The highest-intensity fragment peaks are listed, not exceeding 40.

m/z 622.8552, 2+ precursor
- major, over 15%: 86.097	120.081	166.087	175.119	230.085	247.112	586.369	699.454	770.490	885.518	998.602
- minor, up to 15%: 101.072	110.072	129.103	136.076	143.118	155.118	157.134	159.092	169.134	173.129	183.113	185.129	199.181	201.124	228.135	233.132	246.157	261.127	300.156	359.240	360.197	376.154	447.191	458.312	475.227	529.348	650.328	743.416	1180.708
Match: VM(ox)IDALGAVIAR (very high, 99%)
Calculated mass: 1243.6958 Da; Precursor error: +0.0 ppm; Bond coverage: 10 of 11; Organism: Streptomyces rimosus
Annotated peaks: {"y10+": 998.602, "y9+": 885.518, "y6+": 586.369, "b2+": 247.112, "L/I immonium": 86.097, "y8+": 770.490, "y7+": 699.454, "y1+": 175.119, "b2-CH4SO+": 183.113, "internal-M(ox)I-CO": 233.132, "internal-M(ox)IDA": 447.191, "y2+": 246.157, "internal-M(ox)ID": 376.154, "y5+": 529.348, "internal-M(ox)I": 261.127, "y4+": 458.312, "b3+": 360.197, "internal-AL": 185.129, "y3+": 359.240, "internal-IDA": 300.156, "internal-AL-CO": 157.134, "b4+": 475.227, "internal-GAV": 228.135}

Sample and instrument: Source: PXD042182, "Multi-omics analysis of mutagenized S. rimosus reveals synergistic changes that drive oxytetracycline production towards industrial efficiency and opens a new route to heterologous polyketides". Organism(s): Streptomyces rimosus subsp. rimosus. Proteins were cut into peptides with trypsin. Source instrument: Q Exactive HF. Processing: isotope clusters collapsed and converted to charge 1; other peaks left as measured.